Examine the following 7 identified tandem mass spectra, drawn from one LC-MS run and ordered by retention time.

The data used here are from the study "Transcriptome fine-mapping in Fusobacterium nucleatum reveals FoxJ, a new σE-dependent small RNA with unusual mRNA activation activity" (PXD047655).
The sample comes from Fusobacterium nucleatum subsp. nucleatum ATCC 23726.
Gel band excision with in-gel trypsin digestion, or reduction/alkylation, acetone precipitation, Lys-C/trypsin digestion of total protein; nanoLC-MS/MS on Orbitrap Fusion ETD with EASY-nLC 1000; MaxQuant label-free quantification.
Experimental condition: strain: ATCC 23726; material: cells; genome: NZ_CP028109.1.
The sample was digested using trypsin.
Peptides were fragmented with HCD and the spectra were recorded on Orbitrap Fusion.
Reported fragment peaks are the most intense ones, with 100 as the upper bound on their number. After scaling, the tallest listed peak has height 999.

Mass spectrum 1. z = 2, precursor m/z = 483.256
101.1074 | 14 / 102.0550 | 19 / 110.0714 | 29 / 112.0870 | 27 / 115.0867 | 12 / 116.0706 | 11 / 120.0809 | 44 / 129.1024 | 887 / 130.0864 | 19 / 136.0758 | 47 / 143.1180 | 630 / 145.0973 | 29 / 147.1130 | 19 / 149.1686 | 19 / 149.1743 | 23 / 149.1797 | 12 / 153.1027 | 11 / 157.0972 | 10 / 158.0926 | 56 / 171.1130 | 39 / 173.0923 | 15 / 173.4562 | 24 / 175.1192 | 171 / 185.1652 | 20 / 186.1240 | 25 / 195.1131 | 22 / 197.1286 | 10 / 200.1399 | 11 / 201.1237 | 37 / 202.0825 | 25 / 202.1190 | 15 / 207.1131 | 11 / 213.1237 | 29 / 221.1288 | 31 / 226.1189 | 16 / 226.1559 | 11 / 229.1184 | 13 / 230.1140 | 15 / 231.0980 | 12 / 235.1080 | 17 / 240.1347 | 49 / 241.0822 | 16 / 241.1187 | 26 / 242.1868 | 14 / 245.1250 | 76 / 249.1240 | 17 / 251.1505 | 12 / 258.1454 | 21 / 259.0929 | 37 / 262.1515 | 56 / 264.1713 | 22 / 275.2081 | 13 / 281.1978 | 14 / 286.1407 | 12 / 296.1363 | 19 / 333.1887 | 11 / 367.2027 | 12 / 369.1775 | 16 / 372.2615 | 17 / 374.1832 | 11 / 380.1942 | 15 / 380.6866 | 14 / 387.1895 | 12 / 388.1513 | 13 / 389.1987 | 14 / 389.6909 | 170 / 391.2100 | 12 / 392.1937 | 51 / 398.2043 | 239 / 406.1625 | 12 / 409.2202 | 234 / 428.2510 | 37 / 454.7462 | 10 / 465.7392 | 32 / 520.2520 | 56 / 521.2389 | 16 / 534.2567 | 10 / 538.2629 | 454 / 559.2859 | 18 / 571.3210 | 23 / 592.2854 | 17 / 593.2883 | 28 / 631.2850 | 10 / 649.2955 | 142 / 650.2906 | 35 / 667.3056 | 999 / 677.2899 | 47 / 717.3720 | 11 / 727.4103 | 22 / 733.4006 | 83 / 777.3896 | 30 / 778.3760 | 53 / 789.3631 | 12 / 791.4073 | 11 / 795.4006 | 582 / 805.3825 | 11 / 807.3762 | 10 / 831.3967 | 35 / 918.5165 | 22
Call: GIKEEFSR
Match confidence: almost certain
Also possible: none
Matched peaks: 101.11 is Imm-K, 102.06 is Imm-E, 112.09 is Imm-R-NH3, 120.08 is Imm-F, 143.12 is a(2), 153.10 is b(2)-H2O, 158.09 is y(1)-NH3, 171.11 is b(2), 175.12 is y(1), 207.11 is internal-FS-CO, 231.10 is internal-EE-CO, 235.11 is internal-FS, 240.13 is internal-KE-H2O, 241.08 is internal-EE-H2O, 242.19 is internal-IK, 245.13 is y(2)-NH3, 258.15 is internal-KE, 259.09 is internal-EE, 262.15 is y(2), 281.20 is b(3)-H2O, 369.18 is internal-KEE-H2O, 387.19 is internal-KEE, 388.15 is internal-EEF-H2O, 389.20 is y(6)-H2O++, 389.69 is y(6)-NH3++, 391.21 is y(3)-H2O, 392.19 is y(3)-NH3, 398.20 is y(6)++, 406.16 is internal-EEF, 409.22 is y(3), 428.25 is b(4), 454.75 is y(7)++, 520.25 is y(4)-H2O, 521.24 is y(4)-NH3, 534.26 is internal-KEEF, 538.26 is y(4), 649.30 is y(5)-H2O, 667.31 is y(5), 777.39 is y(6)-H2O, 778.38 is y(6)-NH3, 795.40 is y(6)

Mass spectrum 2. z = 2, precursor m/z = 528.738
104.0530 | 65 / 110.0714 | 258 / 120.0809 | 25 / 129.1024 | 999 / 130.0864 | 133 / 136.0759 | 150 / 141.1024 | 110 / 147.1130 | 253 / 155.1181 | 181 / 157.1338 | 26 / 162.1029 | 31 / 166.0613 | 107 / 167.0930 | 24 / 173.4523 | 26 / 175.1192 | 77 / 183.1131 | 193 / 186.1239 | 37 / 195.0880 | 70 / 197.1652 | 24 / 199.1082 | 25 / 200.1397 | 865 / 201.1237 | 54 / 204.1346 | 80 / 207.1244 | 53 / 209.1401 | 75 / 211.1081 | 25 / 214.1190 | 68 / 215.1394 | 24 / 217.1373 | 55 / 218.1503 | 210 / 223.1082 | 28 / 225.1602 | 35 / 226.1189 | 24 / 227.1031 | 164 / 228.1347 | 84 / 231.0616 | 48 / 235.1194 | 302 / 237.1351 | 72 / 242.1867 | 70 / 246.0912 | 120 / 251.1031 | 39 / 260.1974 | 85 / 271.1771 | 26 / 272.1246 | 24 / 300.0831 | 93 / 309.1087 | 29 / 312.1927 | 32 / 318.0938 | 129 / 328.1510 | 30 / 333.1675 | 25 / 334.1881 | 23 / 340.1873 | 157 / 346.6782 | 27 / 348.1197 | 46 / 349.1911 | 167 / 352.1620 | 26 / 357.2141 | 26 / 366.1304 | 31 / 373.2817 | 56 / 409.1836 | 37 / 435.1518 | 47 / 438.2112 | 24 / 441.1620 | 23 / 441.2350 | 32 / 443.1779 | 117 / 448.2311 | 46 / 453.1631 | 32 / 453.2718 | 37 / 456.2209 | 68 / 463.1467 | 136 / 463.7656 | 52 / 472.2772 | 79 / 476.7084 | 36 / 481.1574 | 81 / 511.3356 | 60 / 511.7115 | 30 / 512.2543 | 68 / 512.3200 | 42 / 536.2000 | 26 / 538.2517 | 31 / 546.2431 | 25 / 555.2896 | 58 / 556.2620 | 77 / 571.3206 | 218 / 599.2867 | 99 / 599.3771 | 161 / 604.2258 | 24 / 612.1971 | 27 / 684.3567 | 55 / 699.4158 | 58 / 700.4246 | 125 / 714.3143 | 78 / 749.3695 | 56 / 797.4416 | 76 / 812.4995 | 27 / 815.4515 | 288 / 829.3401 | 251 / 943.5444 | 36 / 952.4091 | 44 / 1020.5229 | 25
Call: NIDDSYMAK
Match confidence: almost certain
Also possible: none
Matched peaks: 104.05 is Imm-M, 129.10 is y(1)-H2O, 130.09 is y(1)-NH3, 136.08 is Imm-Y, 147.11 is y(1), 200.14 is a(2), 201.12 is y(2)-NH3, 211.11 is b(2)-NH3, 218.15 is y(2), 228.13 is b(2), 300.08 is internal-DDS-H2O, 318.09 is internal-DDS, 348.12 is internal-DSY-H2O, 349.19 is y(3), 366.13 is internal-DSY, 441.16 is b(4)-NH3, 481.16 is internal-DDSY, 512.25 is y(4), 599.29 is y(5), 714.31 is y(6), 829.34 is y(7)
Likely interfering peptide: LKDTPEIIK (2+), giving 242.19 is b(2), 260.20 is y(2), 357.21 is b(3), 373.28 is y(3), 599.38 is y(5), 684.36 is b(6), 700.42 is y(6), 797.44 is b(7), 815.45 is y(7), 943.54 is y(8)

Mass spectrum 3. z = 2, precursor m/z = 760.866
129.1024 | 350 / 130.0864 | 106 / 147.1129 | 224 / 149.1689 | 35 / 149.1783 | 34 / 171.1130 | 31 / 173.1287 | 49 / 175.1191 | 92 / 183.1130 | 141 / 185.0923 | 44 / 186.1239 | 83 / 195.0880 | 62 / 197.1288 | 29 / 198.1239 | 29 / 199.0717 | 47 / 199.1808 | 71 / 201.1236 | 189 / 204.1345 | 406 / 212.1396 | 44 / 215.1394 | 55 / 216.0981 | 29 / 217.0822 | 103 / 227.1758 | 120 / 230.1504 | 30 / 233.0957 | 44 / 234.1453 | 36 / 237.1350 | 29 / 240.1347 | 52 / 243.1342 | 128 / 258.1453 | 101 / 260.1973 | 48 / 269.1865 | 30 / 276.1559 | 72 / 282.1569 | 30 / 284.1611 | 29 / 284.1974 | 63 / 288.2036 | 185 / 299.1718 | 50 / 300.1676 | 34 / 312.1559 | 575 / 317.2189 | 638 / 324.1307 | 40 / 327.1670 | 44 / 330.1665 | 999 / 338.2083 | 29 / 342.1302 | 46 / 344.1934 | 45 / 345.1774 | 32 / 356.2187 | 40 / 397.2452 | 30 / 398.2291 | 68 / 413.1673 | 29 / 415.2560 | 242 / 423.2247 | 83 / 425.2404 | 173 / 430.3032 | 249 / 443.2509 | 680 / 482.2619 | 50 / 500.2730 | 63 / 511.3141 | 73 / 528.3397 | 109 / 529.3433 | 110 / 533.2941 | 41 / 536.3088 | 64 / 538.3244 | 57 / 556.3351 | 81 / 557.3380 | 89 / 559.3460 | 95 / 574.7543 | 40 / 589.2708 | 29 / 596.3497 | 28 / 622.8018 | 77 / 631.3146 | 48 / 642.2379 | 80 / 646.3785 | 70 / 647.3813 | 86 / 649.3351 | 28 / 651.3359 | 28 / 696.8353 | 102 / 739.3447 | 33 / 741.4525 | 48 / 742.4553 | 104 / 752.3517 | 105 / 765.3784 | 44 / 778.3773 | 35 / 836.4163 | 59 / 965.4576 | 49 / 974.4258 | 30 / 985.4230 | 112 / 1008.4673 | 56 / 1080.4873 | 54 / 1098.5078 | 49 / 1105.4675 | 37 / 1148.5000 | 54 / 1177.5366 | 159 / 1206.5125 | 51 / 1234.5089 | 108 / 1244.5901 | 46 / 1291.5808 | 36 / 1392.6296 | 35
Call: KTNPDEANDLFEK
Match confidence: almost certain
Also possible: none
Matched peaks: 129.10 is y(1)-H2O, 130.09 is y(1)-NH3, 147.11 is y(1), 212.14 is b(2)-H2O, 230.15 is b(2), 258.15 is y(2)-H2O, 276.16 is y(2), 327.17 is b(3)-NH3, 344.19 is b(3), 423.22 is y(3), 536.31 is y(4), 589.27 is y(10)++, 651.34 is y(5), 752.35 is prec-NH3++, 765.38 is y(6), 836.42 is y(7), 965.46 is y(8), 985.42 is b(9), 1080.49 is y(9), 1098.51 is b(10), 1177.54 is y(10), 1291.58 is y(11), 1392.63 is y(12)
Likely interfering peptide: EMPRTEETMEIR (2+), giving 175.12 is y(1), 288.20 is y(2), 649.34 is y(5), 778.38 is y(6), 974.43 is b(8), 1008.47 is y(8), 1105.47 is b(9), 1234.51 is b(10)

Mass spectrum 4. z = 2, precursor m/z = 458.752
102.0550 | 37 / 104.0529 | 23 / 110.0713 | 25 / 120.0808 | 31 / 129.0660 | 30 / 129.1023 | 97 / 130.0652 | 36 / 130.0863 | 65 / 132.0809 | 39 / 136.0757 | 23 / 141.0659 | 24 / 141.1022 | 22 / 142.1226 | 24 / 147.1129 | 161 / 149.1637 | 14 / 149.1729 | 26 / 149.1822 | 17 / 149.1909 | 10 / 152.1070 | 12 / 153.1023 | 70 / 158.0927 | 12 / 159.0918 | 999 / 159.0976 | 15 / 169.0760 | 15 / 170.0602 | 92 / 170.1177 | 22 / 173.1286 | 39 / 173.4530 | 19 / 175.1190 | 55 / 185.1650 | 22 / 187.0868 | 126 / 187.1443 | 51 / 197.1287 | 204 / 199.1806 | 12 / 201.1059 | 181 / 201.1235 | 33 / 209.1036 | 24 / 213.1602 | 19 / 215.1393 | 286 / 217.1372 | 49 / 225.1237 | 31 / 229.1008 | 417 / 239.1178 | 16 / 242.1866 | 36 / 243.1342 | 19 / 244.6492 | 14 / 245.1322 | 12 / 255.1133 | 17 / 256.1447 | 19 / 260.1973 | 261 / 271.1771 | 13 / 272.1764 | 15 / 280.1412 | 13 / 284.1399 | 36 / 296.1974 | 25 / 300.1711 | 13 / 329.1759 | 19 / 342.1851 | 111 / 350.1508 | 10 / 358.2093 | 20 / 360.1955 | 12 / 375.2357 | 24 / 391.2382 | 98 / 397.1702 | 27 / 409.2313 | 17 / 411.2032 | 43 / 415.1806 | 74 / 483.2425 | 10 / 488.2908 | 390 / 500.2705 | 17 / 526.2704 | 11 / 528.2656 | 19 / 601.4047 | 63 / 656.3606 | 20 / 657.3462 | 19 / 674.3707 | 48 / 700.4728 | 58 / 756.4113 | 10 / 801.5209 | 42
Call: ELWPMIK
Match confidence: almost certain
Also possible: none
Matched peaks: 102.06 is a(1), 104.05 is Imm-M, 129.10 is y(1)-H2O, 130.09 is y(1)-NH3, 147.11 is y(1), 159.09 is Imm-W, 201.11 is internal-PM-CO, 215.14 is a(2), 217.14 is internal-MI-CO, 225.12 is b(2)-H2O, 229.10 is internal-PM, 242.19 is y(2)-H2O, 243.13 is b(2), 244.65 is y(4)++, 245.13 is internal-MI, 256.14 is internal-WP-CO, 260.20 is y(2), 272.18 is internal-LW-CO, 284.14 is internal-WP, 300.17 is internal-LW, 329.18 is y(5)-NH3++, 342.19 is internal-PMI, 391.24 is y(3), 411.20 is b(3)-H2O, 415.18 is internal-WPM, 488.29 is y(4), 526.27 is b(4), 528.27 is internal-LWPM, 657.35 is y(5)-NH3, 674.37 is y(5)
Likely interfering peptide: ITVIISLR (2+), giving 175.12 is y(1), 375.24 is y(3), 601.40 is y(5), 700.47 is y(6), 801.52 is y(7)

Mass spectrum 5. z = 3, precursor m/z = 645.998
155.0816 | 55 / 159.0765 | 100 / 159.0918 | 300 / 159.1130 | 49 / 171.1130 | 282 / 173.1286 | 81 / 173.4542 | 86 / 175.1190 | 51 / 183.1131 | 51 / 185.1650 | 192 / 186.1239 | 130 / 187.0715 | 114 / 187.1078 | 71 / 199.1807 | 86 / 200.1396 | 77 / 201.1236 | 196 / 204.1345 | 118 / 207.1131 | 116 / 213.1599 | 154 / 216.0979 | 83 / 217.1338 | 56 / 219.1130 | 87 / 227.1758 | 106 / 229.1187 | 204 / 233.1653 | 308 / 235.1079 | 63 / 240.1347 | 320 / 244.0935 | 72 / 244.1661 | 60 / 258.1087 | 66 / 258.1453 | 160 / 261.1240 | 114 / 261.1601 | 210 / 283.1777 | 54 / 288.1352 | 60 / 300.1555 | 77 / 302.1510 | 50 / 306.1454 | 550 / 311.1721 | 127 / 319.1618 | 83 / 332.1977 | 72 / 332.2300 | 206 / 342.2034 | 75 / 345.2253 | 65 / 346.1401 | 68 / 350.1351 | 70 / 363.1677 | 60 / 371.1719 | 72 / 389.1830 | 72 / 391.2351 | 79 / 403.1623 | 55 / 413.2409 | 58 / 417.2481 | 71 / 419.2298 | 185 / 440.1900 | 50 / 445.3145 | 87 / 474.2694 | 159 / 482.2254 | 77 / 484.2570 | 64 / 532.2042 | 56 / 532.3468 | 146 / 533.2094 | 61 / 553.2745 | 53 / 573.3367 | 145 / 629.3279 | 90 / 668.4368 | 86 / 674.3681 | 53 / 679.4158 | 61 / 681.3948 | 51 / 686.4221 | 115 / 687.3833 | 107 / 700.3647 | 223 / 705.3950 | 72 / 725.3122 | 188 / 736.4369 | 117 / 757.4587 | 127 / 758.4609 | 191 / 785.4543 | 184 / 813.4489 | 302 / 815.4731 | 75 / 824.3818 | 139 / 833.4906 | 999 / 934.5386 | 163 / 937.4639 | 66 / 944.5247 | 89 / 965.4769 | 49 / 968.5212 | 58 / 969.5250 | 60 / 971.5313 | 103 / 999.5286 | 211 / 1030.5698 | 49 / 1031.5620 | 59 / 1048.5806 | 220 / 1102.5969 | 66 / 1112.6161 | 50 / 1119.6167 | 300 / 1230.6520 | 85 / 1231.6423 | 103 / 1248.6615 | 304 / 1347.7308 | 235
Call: LTREEAIWLVNEYDGK
Match confidence: almost certain
Also possible: none
Matched peaks: 159.09 is Imm-W, 186.12 is b(3)++, 187.11 is y(2)-NH3, 204.13 is y(2), 319.16 is y(3), 482.23 is y(4), 553.27 is y(9)-H2O++, 629.33 is b(5), 700.36 is b(6), 725.31 is y(6), 785.45 is a(7), 813.45 is b(7), 824.38 is y(7), 937.46 is y(8), 971.53 is a(8), 999.53 is b(8), 1112.62 is b(9)

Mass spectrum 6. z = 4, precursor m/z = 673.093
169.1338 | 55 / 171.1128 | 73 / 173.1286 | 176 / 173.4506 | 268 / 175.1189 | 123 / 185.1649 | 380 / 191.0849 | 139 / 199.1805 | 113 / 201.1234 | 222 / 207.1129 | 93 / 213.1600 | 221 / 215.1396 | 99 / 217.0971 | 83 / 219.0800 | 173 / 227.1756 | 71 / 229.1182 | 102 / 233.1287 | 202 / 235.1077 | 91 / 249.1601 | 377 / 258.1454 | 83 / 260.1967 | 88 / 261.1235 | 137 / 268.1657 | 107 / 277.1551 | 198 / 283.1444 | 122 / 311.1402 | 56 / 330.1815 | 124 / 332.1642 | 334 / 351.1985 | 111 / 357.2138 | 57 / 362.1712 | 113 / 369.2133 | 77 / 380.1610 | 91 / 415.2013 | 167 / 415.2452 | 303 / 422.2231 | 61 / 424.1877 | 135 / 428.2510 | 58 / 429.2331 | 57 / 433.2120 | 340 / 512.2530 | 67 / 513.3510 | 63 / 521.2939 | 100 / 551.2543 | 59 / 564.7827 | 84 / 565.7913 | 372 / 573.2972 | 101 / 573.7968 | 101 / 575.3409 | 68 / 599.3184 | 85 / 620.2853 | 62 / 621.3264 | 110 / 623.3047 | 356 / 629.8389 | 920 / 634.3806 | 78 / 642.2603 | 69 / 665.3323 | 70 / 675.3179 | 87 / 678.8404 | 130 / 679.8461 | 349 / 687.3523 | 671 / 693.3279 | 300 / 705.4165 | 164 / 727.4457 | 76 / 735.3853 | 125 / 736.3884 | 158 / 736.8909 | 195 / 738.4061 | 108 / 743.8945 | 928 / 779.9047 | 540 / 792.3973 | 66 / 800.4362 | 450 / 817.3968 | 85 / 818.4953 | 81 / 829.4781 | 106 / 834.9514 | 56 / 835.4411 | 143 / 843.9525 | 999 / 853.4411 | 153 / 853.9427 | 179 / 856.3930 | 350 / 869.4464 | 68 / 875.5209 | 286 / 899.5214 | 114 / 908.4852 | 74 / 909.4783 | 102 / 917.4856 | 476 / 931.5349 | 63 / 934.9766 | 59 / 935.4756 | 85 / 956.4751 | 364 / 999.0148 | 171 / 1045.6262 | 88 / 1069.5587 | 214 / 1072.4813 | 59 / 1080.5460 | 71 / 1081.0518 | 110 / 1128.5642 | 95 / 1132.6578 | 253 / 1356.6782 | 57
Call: M(ox)AITPYYFSLIDLNSDRC(cam)PIRK
Match confidence: almost certain
Also possible: none
Matched peaks: 173.13 is internal-SL-CO, 191.08 is a(2), 199.18 is internal-LI-CO, 201.12 is internal-SL, 207.11 is internal-FS-CO, 215.14 is internal-IT, 217.10 is internal-FS-H2O, 219.08 is b(2), 227.18 is internal-LI, 229.12 is internal-ID, 233.13 is internal-PY-CO, 235.11 is internal-FS, 261.12 is internal-PY, 268.17 is b(3)-CH4SO, 283.14 is internal-YF-CO, 311.14 is internal-YF, 332.16 is b(3), 362.17 is internal-TPY, 369.21 is b(4)-CH4SO, 415.20 is b(4)-H2O, 415.25 is y(6)++, 424.19 is internal-PYY, 429.23 is internal-SLID, 433.21 is b(4), 512.25 is b(5)-H2O, 513.35 is y(4), 564.78 is y(9)-NH3++, 573.30 is y(9)++, 573.80 is y(9)++ iso1, 621.33 is y(10)-NH3++, 629.84 is y(10)++, 665.33 is a(6), 675.32 is b(6)-H2O, 678.84 is y(11)-NH3++, 687.35 is y(11)++, 693.33 is b(6), 735.39 is y(12)-NH3++, 743.89 is y(12)++, 792.40 is b(7)-CH4SO, 800.44 is y(13)++, 829.48 is y(6), 834.95 is y(14)-H2O++, 835.44 is y(14)-NH3++, 843.95 is y(14)++, 856.39 is b(7), 908.49 is y(15)-H2O++, 917.49 is y(15)++, 999.01 is y(16)++, 1072.48 is b(9)-H2O, 1080.55 is y(17)++, 1081.05 is y(17)++ iso1, 1128.56 is y(9)-NH3, 1356.68 is y(11)-NH3

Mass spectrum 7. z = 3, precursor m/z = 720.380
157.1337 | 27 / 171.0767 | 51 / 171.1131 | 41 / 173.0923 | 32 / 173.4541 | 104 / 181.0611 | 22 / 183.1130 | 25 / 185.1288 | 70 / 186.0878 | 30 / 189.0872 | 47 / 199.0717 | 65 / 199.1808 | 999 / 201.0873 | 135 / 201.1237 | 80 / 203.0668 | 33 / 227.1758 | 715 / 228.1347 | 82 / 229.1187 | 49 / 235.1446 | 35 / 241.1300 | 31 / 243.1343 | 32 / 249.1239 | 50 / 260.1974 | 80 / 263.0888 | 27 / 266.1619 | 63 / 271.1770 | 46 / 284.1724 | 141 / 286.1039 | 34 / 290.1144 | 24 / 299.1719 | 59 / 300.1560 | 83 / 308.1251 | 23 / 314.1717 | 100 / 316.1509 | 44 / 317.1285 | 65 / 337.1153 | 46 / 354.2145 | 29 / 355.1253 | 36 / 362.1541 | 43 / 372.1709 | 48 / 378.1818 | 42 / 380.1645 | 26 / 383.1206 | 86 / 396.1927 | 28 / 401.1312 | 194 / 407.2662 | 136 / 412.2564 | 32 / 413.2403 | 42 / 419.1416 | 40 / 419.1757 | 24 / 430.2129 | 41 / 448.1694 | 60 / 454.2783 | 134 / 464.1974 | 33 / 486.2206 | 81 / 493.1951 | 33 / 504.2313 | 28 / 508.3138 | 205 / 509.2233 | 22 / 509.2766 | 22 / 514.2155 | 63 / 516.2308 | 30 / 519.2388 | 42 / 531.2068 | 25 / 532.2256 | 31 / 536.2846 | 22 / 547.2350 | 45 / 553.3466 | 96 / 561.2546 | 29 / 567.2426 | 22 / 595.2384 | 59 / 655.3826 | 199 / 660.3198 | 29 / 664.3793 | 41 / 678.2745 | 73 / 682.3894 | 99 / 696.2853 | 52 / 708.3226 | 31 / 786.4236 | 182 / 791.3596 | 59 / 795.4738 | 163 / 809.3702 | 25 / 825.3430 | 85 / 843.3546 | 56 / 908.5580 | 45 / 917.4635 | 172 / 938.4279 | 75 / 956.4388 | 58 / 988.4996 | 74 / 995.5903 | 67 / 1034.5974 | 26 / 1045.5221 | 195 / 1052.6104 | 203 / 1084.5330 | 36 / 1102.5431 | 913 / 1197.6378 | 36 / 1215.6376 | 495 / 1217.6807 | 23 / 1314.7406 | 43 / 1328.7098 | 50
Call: ESSDIIAEVYGSIIEVGIHK
Match confidence: almost certain
Also possible: none
Matched peaks: 189.09 is a(2), 199.07 is b(2)-H2O, 266.16 is y(2)-H2O, 284.17 is y(2), 286.10 is b(3)-H2O, 401.13 is b(4)-H2O, 419.14 is b(4), 454.28 is y(4), 504.23 is a(5), 514.22 is b(5)-H2O, 532.23 is b(5), 553.35 is y(5), 664.38 is y(6)-H2O, 682.39 is y(6), 795.47 is y(7), 908.56 is y(8), 995.59 is y(9), 1034.60 is y(10)-H2O, 1052.61 is y(10), 1314.74 is y(12)